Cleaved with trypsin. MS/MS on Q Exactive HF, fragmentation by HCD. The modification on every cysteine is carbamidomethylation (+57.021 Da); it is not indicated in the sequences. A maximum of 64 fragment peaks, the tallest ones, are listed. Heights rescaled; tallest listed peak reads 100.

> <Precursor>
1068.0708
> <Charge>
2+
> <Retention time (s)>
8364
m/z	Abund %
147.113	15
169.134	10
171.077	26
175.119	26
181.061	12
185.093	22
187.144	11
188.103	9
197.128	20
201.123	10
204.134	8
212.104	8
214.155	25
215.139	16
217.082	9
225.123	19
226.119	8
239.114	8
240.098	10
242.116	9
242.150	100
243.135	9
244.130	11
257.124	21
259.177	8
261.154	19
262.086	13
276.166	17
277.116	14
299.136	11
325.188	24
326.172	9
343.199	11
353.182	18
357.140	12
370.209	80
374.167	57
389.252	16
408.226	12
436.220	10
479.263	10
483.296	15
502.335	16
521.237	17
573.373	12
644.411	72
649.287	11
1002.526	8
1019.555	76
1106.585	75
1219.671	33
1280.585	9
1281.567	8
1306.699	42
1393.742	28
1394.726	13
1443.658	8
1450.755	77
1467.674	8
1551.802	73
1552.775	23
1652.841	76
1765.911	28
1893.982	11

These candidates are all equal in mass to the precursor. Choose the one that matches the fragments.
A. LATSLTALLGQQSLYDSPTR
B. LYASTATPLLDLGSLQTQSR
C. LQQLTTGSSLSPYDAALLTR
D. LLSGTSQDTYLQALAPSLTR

C - LQQLTTGSSLSPYDAALLTR. b and y ions matched to peaks: 2 for A, 1 for B, 18 for C and 3 for D.

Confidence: secure, 99%
Explained peaks:
* 175.119 = y1
* 185.093 = int SP
* 187.144 = int LT-CO
* 197.128 = int LT-H2O
* 201.123 = int SL
* 214.155 = a2
* 215.139 = int LT
* 225.123 = b2-NH3
* 242.150 = b2
* 257.124 = int QQ
* 276.166 = y2
* 325.188 = int QLT-H2O
* 343.199 = int QLT
* 353.182 = b3-NH3
* 370.209 = b3
* 389.252 = y3
* 483.296 = b4
* 502.335 = y4
* 573.373 = y5
* 644.411 = y6
* 1002.526 = y9-NH3
* 1019.555 = y9
* 1106.585 = y10
* 1219.671 = y11
* 1306.699 = y12
* 1393.742 = y13
* 1450.755 = y14
* 1551.802 = y15
* 1652.841 = y16
* 1893.982 = y18